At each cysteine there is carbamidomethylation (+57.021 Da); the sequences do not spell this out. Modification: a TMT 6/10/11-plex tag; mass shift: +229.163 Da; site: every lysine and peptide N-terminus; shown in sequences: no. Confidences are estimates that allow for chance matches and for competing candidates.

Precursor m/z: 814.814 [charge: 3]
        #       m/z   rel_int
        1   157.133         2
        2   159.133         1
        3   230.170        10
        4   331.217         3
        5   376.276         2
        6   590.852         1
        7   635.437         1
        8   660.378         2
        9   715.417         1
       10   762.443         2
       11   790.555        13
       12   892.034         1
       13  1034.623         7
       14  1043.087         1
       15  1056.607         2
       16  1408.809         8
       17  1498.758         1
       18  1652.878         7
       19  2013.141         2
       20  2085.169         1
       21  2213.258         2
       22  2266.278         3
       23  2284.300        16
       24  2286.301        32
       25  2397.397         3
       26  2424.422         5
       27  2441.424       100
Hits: {"TVTEYKIDEDGKK": 0.99}
Calculated monoisotopic mass: 2441.4189 Da
Explained intensity: 25%
Bonds covered: 7 of 12
Protein match: Eukaryotic translation initiation factor 3 subunit G (EIF3G, O75821)
Position in protein: 66-78
Species: Homo sapiens
Measured neutral mass: 2441.420 Da
Fragment assignments: 230.170 is cleaved tag; 331.217 is b1; 376.276 is y1; 590.852 is b6 2+; 660.378 is b4; 715.417 is internal KIDE; 790.555 is y3; 892.034 is y9 2+; 1034.623 is y5; 1056.607 is y12 2+; 1408.809 is b8; 1652.878 is b10; 2013.141 is y11

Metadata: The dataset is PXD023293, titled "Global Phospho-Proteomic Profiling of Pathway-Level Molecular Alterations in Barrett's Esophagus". The origin of the sample is Homo sapiens. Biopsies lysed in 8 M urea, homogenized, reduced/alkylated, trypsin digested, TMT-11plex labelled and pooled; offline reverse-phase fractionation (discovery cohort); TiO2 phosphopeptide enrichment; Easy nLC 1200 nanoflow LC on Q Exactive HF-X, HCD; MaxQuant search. Sample details: material: esophageal biopsy; multiplexed: Barrett's esophagus, paired adjacent normal and non-Barrett's control biopsies. The peptides come from proteins digested with trypsin. Instrument | Q Exactive HF-X. Fragments with a clear isotope pattern were recalculated as singly charged ions.